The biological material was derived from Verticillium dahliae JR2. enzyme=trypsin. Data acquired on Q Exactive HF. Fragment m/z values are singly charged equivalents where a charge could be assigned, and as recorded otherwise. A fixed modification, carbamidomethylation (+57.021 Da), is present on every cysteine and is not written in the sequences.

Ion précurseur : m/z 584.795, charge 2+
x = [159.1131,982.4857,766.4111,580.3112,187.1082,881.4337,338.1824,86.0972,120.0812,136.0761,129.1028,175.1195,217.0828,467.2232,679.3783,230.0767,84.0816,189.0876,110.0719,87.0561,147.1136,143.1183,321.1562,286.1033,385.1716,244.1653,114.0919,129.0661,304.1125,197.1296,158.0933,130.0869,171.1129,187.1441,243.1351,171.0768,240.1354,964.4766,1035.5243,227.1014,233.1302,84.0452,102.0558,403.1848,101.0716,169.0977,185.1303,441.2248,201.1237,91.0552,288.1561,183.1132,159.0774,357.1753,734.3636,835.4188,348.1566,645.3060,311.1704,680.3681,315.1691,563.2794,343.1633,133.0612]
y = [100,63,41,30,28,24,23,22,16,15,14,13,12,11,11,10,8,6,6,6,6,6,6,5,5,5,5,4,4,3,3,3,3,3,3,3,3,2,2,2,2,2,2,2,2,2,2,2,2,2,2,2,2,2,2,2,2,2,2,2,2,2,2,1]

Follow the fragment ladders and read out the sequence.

For precursor m/z 584.795 and charge 2+: neutral mass 1167.575 Da.

y ladder from the C-terminus, baseline water + proton = 19.018:
y1 175.1195: +156.1017 = R
y2 338.1824: +163.0629 = Y
y3 467.2232: +129.0408 = E
y4 580.3112: +113.0880 = L/I
y5 679.3783: +99.0671 = V
y6 766.4111: +87.0328 = S
y7 881.4337: +115.0226 = D
y8 982.4857: +101.0520 = T
Going from the last y ion to the whole peptide (MH+): 186.10 = maybe W, or S + V; order not shown

Beginning at a proton (1.007), read the b ions from the N-terminus:
b2 187.1082: +186.1009 = maybe S + V; order not shown
b3 288.1561: +101.0479 = T
b4 403.1848: +115.0287 = D

The steps fix {186.1009}TDSVLEYR, where a mass stands for residues that they leave open. Mass does not tell L from I, so L stands for either.

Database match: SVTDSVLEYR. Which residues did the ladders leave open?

SV accounts for the 186.1009 gap (calc. 186.100).
The whole peptide comes to 1167.577 Da, against 1167.575 measured.

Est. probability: 99%
Identified fragments:
175.1195 y1
338.1824 y2
467.2232 y3
580.3112 y4
679.3783 y5
766.4111 y6
881.4337 y7
441.2248 y7++
982.4857 y8
187.1082 b2
288.1561 b3
403.1848 b4
158.0933 y1-NH3
321.1562 y2-NH3
563.2794 y4-NH3
964.4766 y8-H2O
169.0977 b2-H2O
385.1716 b4-H2O
159.1131 a2
183.1132 VT-H2O internal
189.0876 TD-CO internal
201.1237 VT internal
217.0828 TD internal
243.1351 LE internal
286.1033 TDS-H2O internal
304.1125 TDS internal
84.0452 E-H2O immonium
86.0972 L/I immonium
102.0558 E immonium
136.0761 Y immonium